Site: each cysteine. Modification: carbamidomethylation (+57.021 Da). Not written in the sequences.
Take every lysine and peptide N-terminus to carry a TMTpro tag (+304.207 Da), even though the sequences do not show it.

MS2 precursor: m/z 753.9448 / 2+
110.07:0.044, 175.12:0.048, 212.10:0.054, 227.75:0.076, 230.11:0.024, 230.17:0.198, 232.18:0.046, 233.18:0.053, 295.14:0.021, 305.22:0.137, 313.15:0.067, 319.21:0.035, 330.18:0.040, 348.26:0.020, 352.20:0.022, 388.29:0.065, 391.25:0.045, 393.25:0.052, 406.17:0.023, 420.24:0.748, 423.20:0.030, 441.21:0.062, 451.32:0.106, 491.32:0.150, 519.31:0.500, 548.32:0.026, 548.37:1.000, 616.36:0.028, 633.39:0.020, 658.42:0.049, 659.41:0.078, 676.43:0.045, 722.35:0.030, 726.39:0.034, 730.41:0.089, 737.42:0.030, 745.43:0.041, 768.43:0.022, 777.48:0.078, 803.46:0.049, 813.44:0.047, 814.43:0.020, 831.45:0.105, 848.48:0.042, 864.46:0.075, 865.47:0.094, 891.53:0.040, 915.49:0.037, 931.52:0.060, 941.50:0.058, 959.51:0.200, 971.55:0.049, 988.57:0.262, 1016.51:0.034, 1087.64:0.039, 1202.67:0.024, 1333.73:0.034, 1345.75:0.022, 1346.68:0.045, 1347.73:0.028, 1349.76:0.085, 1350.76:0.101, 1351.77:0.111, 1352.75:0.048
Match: DVPNTQPK, 99%
Modifications: only the fixed ones
Molecular formula: C54[13C]14H113N13[15N]4O20
Precursor error: +3.4 ppm
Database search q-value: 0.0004
Species: Homo sapiens
Precursor neutral mass: 1505.875 Da
Order not shown by the fragments: none
Peak assignments: 548.37 (y2); 420.24 (b1); 519.31 (b2); 988.57 (y6); 959.51 (b6); 491.32 (a2); 305.22 (cleaved tag); 451.32 (y1); 831.45 (b5); 730.41 (b4); 777.48 (y4); 659.41 (y3-NH3); 313.15 (int. PNT); 441.21 (int. PNTQ); 931.52 (a6); 941.50 (b6-H2O); 212.10 (int. PN); 971.55 (y6-NH3); 803.46 (a5); 658.42 (y3-H2O); 813.44 (b5-H2O); 676.43 (y3); 745.43 (prec-NH3++); 891.53 (y5); 1087.64 (y7); 616.36 (b3); 230.11 (int. TQ); 295.14 (int. PNT-H2O); 814.43 (b5-NH3)

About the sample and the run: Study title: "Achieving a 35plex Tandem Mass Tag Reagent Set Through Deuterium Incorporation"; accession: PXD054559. The sample was obtained from Homo sapiens. Recorded for this sample: material: cells. enzyme=trypsin. Peptides were fragmented with HCD.